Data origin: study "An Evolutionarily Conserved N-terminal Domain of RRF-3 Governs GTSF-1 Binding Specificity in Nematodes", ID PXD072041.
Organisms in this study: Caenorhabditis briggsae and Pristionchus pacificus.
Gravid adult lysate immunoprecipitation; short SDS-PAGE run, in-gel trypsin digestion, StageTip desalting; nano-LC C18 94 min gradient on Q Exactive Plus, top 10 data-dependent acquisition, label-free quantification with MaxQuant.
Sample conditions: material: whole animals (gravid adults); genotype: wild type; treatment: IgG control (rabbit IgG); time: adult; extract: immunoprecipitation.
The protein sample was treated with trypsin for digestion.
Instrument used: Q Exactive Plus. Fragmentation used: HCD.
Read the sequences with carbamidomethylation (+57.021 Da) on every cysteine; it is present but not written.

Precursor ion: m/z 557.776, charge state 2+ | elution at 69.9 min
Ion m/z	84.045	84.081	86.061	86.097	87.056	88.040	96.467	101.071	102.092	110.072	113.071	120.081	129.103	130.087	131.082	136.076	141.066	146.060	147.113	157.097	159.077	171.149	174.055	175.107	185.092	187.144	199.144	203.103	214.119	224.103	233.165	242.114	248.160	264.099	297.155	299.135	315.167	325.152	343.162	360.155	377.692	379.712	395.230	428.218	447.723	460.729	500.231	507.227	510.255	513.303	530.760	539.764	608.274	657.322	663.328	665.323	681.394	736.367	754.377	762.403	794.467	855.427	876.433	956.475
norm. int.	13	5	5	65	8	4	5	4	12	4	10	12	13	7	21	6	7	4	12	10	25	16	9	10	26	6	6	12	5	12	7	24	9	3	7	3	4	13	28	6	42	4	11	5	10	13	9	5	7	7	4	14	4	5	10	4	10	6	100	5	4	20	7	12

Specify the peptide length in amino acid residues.
Its length is 10 residues.

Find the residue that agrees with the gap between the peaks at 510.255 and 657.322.
The interval measures 147.067 and matches phenylalanine (F), residue mass 147.068.

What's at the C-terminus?
Residue: lysine (K).

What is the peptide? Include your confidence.
GTTTPFDFTK
Estimated confidence: 99%

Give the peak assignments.
754.377 y6
377.692 y6 2+
343.162 b4-H2O
185.092 internal TT-H2O
159.077 b2
242.114 b3-H2O
131.082 a2
855.427 y7
129.103 y1-H2O
956.475 y8
147.113 y1
120.081 immonium F
203.103 internal TT
395.230 y3
175.107 internal TT-CO
248.160 y2
130.087 y1-NH3
510.255 y4
141.066 b2-H2O
736.367 y6-H2O
360.155 internal PFD
84.081 immonium K-NH3
657.322 y5
428.218 y7 2+
507.227 internal PFDF
608.274 internal PFDFT
88.040 immonium D

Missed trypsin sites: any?
Zero.

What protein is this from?
Rab GDP dissociation inhibitor (WBGene00106287, A0A2A6BXK1, Pristionchus pacificus), residues 425 to 434.

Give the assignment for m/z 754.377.
For m/z 754.377, the assignment is y6: the last 6 residues (PFDFTK), charge 1+.